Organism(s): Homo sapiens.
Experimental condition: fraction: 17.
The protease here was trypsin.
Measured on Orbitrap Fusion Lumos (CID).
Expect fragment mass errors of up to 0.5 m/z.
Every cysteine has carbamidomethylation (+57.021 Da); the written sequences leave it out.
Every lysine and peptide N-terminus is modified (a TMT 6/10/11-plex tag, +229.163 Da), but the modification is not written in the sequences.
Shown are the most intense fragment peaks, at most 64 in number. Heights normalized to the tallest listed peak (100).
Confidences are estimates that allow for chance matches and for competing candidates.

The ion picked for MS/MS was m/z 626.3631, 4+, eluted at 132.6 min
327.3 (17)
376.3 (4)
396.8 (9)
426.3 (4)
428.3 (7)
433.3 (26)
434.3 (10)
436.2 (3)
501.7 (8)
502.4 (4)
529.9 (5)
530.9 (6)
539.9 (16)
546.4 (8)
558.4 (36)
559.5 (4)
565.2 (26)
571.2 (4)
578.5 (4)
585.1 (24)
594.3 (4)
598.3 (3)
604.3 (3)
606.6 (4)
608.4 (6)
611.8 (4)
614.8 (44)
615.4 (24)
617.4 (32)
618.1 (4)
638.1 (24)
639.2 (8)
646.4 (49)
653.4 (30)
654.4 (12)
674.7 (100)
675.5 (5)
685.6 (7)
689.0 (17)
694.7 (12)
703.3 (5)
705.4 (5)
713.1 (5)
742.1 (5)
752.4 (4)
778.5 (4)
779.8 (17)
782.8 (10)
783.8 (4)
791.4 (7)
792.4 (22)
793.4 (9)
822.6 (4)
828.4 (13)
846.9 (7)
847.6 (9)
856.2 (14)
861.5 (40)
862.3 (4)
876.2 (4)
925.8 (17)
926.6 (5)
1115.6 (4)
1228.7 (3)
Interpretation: EFQASPLLLPVPTQVPQPVGR (0.90)
Elemental formula: C113[13C]4H189N28[15N]O31 | Explained intensity: 40% | Backbone bonds with an ion: 8 of 20 | Species: Homo sapiens | Order not shown by the fragments: E1-A4, P6-L8, P10-V11, P12-Q14, P16-Q17, P18-R21
Ion assignments: y_4 (428.3) | y_6 (653.4) | y_6²⁺ (327.3) | y_7 (752.4) | y_10²⁺ (539.9) | y_12²⁺ (638.1) | y_13²⁺ (694.7) | y_16²⁺ (856.2) | b_4 (705.4) | b_5 (792.4) | b_5²⁺ (396.8) | b_8 (1115.6) | b_8²⁺ (558.4) | b_9 (1228.7) | b_9²⁺ (614.8) | b_11²⁺ (713.1) | b_14²⁺ (876.2) | b_15²⁺ (925.8) | a_6 (861.5) | y_6 isotope (654.4) | b_5 isotope (793.4)